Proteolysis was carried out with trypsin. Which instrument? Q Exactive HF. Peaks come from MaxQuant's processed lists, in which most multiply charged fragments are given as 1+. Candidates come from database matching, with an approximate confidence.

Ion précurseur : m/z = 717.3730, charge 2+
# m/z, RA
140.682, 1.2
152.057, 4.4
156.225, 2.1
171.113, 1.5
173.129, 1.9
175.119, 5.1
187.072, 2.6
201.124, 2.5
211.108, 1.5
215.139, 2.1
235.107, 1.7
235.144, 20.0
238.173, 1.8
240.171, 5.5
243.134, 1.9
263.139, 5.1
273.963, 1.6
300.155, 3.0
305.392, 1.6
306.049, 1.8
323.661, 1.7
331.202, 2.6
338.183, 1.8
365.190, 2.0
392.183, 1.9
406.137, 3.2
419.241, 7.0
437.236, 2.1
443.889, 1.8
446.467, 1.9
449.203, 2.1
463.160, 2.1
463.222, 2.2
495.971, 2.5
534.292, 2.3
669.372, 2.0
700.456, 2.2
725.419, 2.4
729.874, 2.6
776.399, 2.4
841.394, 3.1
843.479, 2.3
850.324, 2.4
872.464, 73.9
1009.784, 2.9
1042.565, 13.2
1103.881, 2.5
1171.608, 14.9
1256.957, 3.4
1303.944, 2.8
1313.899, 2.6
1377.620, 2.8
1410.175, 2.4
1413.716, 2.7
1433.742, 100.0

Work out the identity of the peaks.
175.12 → y1
419.24 → y3
872.46 → y7
1042.57 → y9
1171.61 → y10
263.14 → b2
392.18 → b3
449.20 → b4
235.14 → a2
1433.74 → parent
171.11 → int(GL)
187.07 → int(EG)
300.16 → int(EGL)

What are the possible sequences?
YVEGLPENIPFR (firm)

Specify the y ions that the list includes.
y1, y3, y7, y9 and y10.

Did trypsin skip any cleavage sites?
None present.

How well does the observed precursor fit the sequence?
Calc. m/z 717.3748, error -2.5 ppm.

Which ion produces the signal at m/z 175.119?
The peak at m/z 175.119 is y1: the last residue (R), charge 1+.